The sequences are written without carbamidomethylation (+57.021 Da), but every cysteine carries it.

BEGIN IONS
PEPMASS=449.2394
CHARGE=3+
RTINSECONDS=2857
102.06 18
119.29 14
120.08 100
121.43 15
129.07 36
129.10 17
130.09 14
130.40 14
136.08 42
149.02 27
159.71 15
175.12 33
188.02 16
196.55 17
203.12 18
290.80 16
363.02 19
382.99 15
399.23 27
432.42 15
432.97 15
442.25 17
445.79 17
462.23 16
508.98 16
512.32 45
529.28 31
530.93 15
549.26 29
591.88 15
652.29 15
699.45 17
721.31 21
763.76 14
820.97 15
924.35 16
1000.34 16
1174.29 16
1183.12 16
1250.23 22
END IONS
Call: RLELLGDSAESR
Estimated probability: 99%
Modifications: none; Theoretical neutral mass: 1344.6997 Da; Precursor mass error: -2.5 ppm; Explained intensity: 22%; Bond coverage: 6 of 11; From protein: Eukaryotic translation elongation factor 1 epsilon 1 (EEF1E1, A0A671VQ13); Residues: 56-67; Protein's organism: Sparus aurata; Neutral mass: 1344.696 Da; Order not fixed by the main ion series: R1-E3, G6-D7, A9-S11
Fragment matches: 175.12 = y1, 462.23 = y4, 549.26 = y5, 721.31 = y7, 399.23 = b3, 512.32 = b4, 102.06 = imm(E)

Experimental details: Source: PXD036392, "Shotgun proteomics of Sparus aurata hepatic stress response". The sample was obtained from Sparus aurata. Experimental condition: material: liver; trial: net handling; time: 45 days. Cleaved with trypsin. Measured on Q Exactive.